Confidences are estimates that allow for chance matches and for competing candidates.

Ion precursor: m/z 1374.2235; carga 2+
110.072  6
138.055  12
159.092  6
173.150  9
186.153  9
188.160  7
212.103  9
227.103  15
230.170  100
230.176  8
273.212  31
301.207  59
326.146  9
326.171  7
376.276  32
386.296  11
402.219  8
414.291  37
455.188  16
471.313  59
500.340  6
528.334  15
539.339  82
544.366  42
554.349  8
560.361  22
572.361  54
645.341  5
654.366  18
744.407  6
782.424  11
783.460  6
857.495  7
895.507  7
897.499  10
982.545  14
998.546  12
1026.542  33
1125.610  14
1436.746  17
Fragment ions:
159.092: imm(W)
212.103: int. PN
227.103: int. PE
230.170: tag ion
273.212: a1
301.207: b1
326.146: int. PNN
326.171: int. PEV
376.276: y1
386.296: a2
414.291: b2
455.188: int. PNNE
471.313: b3
539.339: y2
544.366: a4
554.349: b4-H2O
572.361: b4
654.366: y3
782.424: y4
783.460: b6
895.507: y5
897.499: b7
982.545: y6
998.546: a8
1026.542: b8
1125.610: b9
1436.746: y10
Suggested sequence: (tmt)-ALGTPNNEVWPEVESLQDYK(tmt)
Estimated confidence: firm
Molecular formula: C118[13C]8H193N27[15N]2O39; Calculated monoisotopic mass: 2746.4220 Da; Precursor mass error: +3.8 ppm; Explained intensity: 86%; Cleavages seen: 15 of 19; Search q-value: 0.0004; Protein: Cyclin-dependent kinase 1 (CDK1, P06493); Residues: 219-238; Taxon: Homo sapiens; Precursor neutral mass: 2746.432 Da; Residues whose order the peaks leave open: P5-N6, P11-E14

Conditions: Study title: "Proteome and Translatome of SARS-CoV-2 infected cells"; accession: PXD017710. The sample was prepared from Homo sapiens. Recorded for this sample: run type: fraction series; material: cells; fraction: 4. Proteolytic enzyme: trypsin. Fragment spectra were generated by HCD and measured on Q Exactive HF.